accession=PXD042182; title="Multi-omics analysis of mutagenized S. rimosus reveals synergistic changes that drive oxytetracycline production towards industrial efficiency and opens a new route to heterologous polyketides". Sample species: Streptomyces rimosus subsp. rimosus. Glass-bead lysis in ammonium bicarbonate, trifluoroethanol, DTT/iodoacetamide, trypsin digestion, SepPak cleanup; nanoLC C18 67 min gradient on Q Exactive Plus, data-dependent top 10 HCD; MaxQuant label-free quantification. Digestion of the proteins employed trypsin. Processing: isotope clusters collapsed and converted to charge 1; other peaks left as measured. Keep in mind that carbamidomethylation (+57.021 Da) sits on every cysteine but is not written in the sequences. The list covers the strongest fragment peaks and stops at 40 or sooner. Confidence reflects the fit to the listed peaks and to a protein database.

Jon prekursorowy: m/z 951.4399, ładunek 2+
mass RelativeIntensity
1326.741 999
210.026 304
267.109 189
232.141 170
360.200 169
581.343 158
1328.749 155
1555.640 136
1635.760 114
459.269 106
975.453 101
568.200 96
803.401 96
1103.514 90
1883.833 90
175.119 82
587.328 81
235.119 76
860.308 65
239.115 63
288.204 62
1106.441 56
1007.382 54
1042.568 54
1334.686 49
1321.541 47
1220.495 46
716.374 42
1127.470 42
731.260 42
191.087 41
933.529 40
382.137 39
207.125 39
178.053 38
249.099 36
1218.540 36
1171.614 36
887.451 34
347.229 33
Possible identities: {"HEDADYEFVNTPHISK": "99%"}
Mods: none | Molecular formula: C84H120N22O29 | Backbone bonds with an ion: 10 of 15 | Species: Streptomyces rimosus | Measured neutral mass: 1900.865 Da | Order not shown by the fragments: H1-E2, A4-D5, P12-H13, I14-K16
Peak assignments: 347.229 -> y_3; 581.343 -> y_5; 1042.568 -> y_9; 1171.614 -> y_10; 1334.686 -> y_11; 1635.760 -> y_14; 267.109 -> b_2; 382.137 -> b_3; 568.200 -> b_5; 731.260 -> b_6; 860.308 -> b_7; 1007.382 -> b_8; 1106.441 -> b_9; 1220.495 -> b_10; 1321.541 -> b_11; 1555.640 -> b_13; 249.099 -> b_2-H2O; 239.115 -> a_2